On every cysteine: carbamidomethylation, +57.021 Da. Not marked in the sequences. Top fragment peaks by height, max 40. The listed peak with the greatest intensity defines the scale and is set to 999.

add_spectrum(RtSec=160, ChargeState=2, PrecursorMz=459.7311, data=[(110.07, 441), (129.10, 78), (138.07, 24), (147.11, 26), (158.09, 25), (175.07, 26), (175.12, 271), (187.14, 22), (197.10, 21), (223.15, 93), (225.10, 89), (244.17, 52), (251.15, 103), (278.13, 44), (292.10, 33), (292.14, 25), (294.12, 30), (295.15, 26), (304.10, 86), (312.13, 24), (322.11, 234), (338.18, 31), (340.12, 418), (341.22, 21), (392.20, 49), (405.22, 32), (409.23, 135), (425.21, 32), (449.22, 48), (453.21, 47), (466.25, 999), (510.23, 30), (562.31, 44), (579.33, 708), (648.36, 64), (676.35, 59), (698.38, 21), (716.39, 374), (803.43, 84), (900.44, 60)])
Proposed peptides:
1. DSHLGPHR, probability 0.99
Modified residues: none
Monoisotopic mass: 917.4468 Da
Matched intensity: 87%
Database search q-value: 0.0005
Observed mass: 917.448 Da
Residues the ladder does not order: P6-H7
Marked peaks:
- y1, 175.12
- y3, 409.23
- y4, 466.25
- y5, 579.33
- y6, 716.39
- y7, 803.43
- b3, 340.12
- b4, 453.21
- b5, 510.23
- y1-17, 158.09
- y2-17, 295.15
- y3-17, 392.20
- y4-17, 449.22
- y5-17, 562.31
- b3-18, 322.11
- a2, 175.07
- a3, 312.13
- a4, 425.21
- internal SH-28, 197.10
- internal HL-28, 223.15
- internal SH, 225.10
- internal HL, 251.15
- internal GPH, 292.14
- internal SHL, 338.18
- H immonium, 110.07

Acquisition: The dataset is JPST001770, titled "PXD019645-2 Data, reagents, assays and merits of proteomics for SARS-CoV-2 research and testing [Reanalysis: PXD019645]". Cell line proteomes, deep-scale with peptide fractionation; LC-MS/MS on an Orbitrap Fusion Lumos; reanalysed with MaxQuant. The peptides result from digestion with trypsin. Instrument for these spectra: Orbitrap Fusion Lumos.